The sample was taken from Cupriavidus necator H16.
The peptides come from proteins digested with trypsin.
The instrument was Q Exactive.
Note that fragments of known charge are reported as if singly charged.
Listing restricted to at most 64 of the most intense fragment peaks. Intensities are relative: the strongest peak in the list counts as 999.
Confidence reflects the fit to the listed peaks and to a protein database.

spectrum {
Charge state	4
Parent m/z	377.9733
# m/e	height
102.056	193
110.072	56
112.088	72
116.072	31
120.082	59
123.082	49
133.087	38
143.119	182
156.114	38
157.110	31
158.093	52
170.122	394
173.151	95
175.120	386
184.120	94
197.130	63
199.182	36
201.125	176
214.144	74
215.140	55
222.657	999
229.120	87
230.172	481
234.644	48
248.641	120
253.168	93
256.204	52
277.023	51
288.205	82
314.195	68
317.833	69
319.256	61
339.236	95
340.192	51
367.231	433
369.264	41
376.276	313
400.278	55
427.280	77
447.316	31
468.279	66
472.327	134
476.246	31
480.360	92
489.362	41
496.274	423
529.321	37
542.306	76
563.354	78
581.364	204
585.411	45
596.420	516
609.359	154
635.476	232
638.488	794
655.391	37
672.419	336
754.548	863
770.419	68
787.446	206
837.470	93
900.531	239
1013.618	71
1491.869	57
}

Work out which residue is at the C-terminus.
R, arginine.

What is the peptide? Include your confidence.
[TMT6plex]-HEIIDLDLRR
Conf.: confident

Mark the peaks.
102.06 (imm E), 110.07 (imm H), 112.09 (imm R-NH3), 157.11 (y1-H2O+), 158.09 (y1-NH3+), 175.12 (y1+), 184.12 (b1++), 201.13 (int(ID-CO)), 214.14 (y3-NH3++), 222.66 (y3++), 229.12 (int(ID)), 230.17 (whole tag), 248.64 (b2++), 314.20 (y2-NH3+), 339.24 (a1+), 367.23 (b1+), 427.28 (y3-NH3+), 468.28 (a2+), 496.27 (b2+), 542.31 (y4-NH3+), 581.36 (a3+), 609.36 (b3+), 655.39 (y5-NH3+), 672.42 (y5+), 770.42 (y6-NH3+), 787.45 (y6+), 837.47 (b5+), 900.53 (y7+), 1013.62 (y8+)